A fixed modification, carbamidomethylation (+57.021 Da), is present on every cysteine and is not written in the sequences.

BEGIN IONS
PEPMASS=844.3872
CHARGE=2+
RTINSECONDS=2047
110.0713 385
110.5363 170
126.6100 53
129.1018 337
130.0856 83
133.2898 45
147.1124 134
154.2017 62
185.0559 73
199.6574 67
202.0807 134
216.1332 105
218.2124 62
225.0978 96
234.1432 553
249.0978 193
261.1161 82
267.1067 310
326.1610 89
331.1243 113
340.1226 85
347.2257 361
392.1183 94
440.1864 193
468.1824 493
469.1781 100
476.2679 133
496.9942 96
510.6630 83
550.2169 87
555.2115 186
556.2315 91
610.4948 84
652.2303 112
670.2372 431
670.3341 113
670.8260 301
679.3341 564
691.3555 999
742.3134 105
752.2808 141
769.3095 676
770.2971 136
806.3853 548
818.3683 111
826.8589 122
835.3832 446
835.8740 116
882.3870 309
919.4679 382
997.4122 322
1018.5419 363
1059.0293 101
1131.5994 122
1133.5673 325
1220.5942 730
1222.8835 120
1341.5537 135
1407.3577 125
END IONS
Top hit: SNEHSDVIDSQELSK, 99%
PTMs: none; Chemical formula: C68H110N20O30; Explained intensity: 83%; Protein match: Osteopontin (SPP1, P10451); Position in protein: 254-268; Taxon: Homo sapiens; Observed mass: 1686.760 Da; Order not shown by the fragments: S1-N2, S10-Q11
Ion assignments: 147.1124: y1, 234.1432: y2, 347.2257: y3, 476.2679: y4, 691.3555: y6, 806.3853: y7, 919.4679: y8, 1018.5419: y9, 1133.5673: y10, 1220.5942: y11, 679.3341: y12^2, 202.0807: b2, 331.1243: b3, 468.1824: b4, 555.2115: b5, 670.2372: b6, 769.3095: b7, 882.3870: b8, 997.4122: b9, 1341.5537: b12, 129.1018: y1-H2O, 130.0856: y1-NH3, 216.1332: y2-H2O, 670.3341: y12-H2O^2, 670.8260: y12-NH3^2, 185.0559: b2-NH3, 652.2303: b6-H2O, 752.2808: b7-NH3, 440.1864: a4, 835.3832: precursor-H2O^2, 835.8740: precursor-NH3^2, 225.0978: HS internal, 249.0978: EH-H2O internal, 267.1067: EH internal, 340.1226: HSD internal, 110.0713: imm H

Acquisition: The sample was sourced from Homo sapiens. Fragmentation method: HCD.